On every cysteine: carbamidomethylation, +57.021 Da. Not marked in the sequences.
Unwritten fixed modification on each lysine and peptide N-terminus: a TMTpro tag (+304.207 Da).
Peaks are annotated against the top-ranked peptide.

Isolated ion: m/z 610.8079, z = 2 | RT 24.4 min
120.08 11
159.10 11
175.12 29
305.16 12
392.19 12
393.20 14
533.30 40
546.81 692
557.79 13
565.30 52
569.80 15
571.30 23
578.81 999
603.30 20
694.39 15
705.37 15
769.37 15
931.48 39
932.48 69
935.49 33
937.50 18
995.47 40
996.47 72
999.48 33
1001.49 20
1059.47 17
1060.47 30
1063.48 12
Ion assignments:
175.12 → y1
769.37 → y7
305.16 → y2-NH3
392.19 → y3-NH3
705.37 → y7-CH4SO
578.81 → p-CH4SO++
120.08 → imm. F
Possible identities:
- M(+15.99)GGM(+15.99)VSFR 90%
Elemental formula: C45[13C]7H86N12[15N]2O15S2 | Precursor error: -0.1 ppm | Explained intensity: 46% | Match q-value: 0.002 | From protein: Acetyl-CoA carboxylase 1 (Acaca, Q5SWU9) | Order not fixed by the main ion series: G2-F7

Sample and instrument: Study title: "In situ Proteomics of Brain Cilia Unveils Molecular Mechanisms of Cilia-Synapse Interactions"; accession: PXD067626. The sample was prepared from Mus musculus. Proximity biotinylation with an Arl13b-TurboID knock-in mouse was used to map the proteome of primary cilia in brain and compare it with kidney cilia. Streptavidin-enriched biotinylated proteins from TurboID and control tissues were quantified by multiplexed TMTpro proteomics after high-pH fractionation. Cleaved with trypsin. Note that fragmentation was by HCD.